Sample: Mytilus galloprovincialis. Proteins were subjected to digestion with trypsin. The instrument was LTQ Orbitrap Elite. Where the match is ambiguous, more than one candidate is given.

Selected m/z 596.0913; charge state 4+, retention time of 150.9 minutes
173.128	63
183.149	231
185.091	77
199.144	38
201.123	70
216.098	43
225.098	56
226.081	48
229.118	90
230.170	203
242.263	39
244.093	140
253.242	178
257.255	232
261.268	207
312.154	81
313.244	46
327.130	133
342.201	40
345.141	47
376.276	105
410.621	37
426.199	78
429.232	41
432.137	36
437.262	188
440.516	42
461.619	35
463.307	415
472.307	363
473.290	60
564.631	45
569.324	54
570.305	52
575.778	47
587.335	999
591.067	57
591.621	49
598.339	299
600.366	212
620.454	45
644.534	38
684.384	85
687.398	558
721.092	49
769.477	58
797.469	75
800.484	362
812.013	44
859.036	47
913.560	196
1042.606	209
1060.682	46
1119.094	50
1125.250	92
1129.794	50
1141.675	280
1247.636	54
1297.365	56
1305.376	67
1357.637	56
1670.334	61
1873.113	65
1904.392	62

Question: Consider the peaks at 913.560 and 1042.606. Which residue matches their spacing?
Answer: Gap 129.046: glutamate (E), residue mass 129.043.

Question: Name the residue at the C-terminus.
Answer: Lysine, symbol K.

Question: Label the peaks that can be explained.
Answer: 587.335 is b3, 687.398 is y4, 463.307 is y2, 472.307 is b2, 800.484 is y5, 1141.675 is y8, 600.366 is y3, 1042.606 is y7, 230.170 is intact tag, 913.560 is y6, 244.093 is internal NE, 327.130 is internal NET-H2O, 376.276 is y1, 229.118 is internal VE, 684.384 is b4, 797.469 is b5, 201.123 is internal TV, 173.128 is internal TV-CO, 473.290 is internal K[TMT6plex]D, 769.477 is a5, 225.098 is internal SH, 569.324 is b3-H2O, 570.305 is b3-NH3, 226.081 is internal NE-H2O, 345.141 is internal NET, 216.098 is internal NE-CO, 429.232 is internal ETVV, 342.201 is internal VEL, 199.144 is internal VV

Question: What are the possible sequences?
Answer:
* NK[TMT6plex]DPINETVVELLSHSK[TMT6plex] (99%)

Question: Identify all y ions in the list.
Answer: y1, y2, y3, y4, y5, y6, y7 and y8.